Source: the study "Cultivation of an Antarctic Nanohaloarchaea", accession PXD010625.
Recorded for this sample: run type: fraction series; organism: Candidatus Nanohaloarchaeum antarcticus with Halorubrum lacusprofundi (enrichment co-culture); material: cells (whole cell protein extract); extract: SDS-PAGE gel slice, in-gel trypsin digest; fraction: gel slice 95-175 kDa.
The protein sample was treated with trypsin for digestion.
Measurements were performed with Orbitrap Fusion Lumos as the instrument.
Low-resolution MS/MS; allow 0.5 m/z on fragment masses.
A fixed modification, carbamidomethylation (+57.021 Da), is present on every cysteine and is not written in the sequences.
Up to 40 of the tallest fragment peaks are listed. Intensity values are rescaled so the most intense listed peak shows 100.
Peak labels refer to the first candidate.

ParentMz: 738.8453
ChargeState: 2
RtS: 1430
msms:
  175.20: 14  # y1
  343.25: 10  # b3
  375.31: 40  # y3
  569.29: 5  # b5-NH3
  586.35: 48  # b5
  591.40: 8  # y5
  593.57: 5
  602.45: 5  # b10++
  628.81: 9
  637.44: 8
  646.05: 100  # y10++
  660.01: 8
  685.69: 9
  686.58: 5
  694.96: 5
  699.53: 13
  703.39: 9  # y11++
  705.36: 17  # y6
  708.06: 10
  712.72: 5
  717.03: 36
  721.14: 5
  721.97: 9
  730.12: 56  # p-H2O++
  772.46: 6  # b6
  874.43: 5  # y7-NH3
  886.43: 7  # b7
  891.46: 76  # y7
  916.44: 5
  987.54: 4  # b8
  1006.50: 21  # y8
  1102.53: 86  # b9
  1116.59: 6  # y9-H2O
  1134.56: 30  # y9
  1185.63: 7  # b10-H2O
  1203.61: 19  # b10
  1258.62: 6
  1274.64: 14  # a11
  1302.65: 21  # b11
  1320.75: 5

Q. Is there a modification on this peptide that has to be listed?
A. No, there is none to report.

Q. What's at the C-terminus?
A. Arginine, R.

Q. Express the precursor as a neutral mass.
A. Using (m/z − 1.00728) × 2, the mass is 1475.676 Da.

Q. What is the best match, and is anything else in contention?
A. ADRQDWNTDTVR [secure]